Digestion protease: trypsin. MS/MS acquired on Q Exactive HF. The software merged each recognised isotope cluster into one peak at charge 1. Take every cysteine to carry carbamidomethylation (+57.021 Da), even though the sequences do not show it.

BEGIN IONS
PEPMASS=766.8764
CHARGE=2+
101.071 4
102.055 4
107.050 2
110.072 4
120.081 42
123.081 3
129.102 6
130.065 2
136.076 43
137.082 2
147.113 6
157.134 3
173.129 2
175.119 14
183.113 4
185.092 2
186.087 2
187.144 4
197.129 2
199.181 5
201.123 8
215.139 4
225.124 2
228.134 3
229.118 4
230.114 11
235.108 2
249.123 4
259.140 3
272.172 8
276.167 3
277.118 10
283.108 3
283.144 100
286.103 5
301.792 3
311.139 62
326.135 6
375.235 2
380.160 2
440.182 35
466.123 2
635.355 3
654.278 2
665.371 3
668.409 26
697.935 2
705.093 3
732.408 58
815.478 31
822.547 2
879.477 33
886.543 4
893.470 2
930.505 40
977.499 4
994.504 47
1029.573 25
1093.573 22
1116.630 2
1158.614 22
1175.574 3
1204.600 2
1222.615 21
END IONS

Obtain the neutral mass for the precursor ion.
1531.738 Da = 2 × (m/z − 1.00728).

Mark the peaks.
175.119 (y1) | 276.167 (y2) | 375.235 (y3) | 635.355 (y5) | 732.408 (y6) | 879.477 (y7) | 994.504 (y8) | 1093.573 (y9) | 1222.615 (y10) | 311.139 (b2) | 440.182 (b3) | 654.278 (b5) | 259.140 (y2-NH3) | 668.409 (y6-CH4SO) | 815.478 (y7-CH4SO) | 930.505 (y8-CH4SO) | 1029.573 (y9-CH4SO) | 1158.614 (y10-CH4SO) | 1204.600 (y10-H2O) | 283.144 (a2) | 173.129 (int VT-CO) | 183.113 (int VT-H2O) | 201.123 (int VT) | 229.118 (int EV) | 249.123 (int FE-CO) | 277.118 (int FE) | 102.055 (immonium E) | 120.081 (immonium F) | 136.076 (immonium Y)

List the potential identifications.
YFEVDFPM(ox)IVTR
Estimated confidence: high, 99%
Other contenders: none

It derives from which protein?
Leucine carboxyl methyltransferase 1 (LCMT1, Q9UIC8), residues 118 to 129.

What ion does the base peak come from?
m/z: 283.144 | Ion: a2 | Description: the first 2 residues (YF), charge 1+, minus CO

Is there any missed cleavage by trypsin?
No missed sites.